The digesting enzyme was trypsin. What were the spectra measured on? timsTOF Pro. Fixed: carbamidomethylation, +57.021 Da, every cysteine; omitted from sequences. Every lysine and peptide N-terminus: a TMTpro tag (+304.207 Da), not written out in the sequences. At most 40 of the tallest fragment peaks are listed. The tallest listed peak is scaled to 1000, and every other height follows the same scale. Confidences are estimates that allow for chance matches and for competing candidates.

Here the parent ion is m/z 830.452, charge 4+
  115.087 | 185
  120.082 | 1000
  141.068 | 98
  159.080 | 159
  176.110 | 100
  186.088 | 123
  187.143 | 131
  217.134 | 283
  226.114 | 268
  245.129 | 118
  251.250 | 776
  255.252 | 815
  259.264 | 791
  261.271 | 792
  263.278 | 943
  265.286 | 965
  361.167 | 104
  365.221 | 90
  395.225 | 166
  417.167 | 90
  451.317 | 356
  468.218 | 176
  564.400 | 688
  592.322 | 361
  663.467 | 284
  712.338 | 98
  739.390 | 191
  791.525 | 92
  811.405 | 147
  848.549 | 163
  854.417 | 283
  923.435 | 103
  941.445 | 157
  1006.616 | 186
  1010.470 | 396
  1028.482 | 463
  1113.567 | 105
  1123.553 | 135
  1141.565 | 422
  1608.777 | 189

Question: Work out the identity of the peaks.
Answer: 451.317 [y1 +K], 564.400 [y2 +I], 663.467 [y3 +V], 791.525 [y4 +Q], 848.549 [y5 +G], 1006.616 [y7 +GT], 592.322 [b3 +GTE], 739.390 [b4 +F], 854.417 [b5 +D], 941.445 [b6 +S], 1028.482 [b7 +S], 1141.565 [b8 +L], 1608.777 [b12], 923.435 [b6-H2O], 1010.470 [b7-H2O], 1123.553 [b8-H2O], 1113.567 [a8], 186.088 [GQ internal], 217.134 [PF-CO internal], 245.129 [PF internal], 468.218 [PQNQ internal], 712.338 [PQNQPF internal], 120.082 [imm F]

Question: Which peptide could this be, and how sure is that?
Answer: GTEFDSSLPQNQPFVFTLGTGQVIK (99%)

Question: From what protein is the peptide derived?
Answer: peptidylprolyl isomerase (Fkbp2, A0A9J7GU62), residues 251 to 275.

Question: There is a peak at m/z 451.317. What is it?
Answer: It is y1 at m/z 451.317: the last residue (K), charge 1+.

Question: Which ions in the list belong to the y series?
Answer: y1, y2, y3, y4, y5 and y7.

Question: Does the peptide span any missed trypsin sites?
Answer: Missed sites: 0.